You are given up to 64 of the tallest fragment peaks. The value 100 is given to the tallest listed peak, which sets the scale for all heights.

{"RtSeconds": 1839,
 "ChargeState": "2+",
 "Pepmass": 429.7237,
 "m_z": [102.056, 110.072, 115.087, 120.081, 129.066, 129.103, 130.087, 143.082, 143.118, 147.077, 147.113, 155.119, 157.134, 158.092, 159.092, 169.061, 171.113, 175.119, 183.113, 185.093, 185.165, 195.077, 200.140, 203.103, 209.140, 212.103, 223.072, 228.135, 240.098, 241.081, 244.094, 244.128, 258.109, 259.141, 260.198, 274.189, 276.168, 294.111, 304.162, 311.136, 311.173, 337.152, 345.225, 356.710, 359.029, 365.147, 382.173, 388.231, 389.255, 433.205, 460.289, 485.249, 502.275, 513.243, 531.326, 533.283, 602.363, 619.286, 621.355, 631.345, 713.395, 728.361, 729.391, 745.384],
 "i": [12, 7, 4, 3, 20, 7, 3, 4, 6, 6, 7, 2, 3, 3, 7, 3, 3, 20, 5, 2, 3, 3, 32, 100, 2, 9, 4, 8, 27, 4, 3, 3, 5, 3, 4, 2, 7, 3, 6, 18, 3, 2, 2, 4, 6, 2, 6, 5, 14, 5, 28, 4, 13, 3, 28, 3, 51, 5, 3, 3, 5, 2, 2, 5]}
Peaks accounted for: 102.056 is a1, 158.092 is y1-NH3, 169.061 is b2-H2O, 175.119 is y1, 244.094 is b3, 274.189 is y2, 388.231 is y3, 485.249 is y4-NH3, 502.275 is y4
Peptide: EGGLNNVR [90%]
Modified residues: none
Formula: C34H59N13O13
Mass error: -3.1 ppm

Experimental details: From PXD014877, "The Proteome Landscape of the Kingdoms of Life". Conditions of this sample: organism: Gallus gallus; fraction: high-pH fraction 7. Proteolysis: trypsin. Instrument and fragmentation method: Q Exactive, HCD.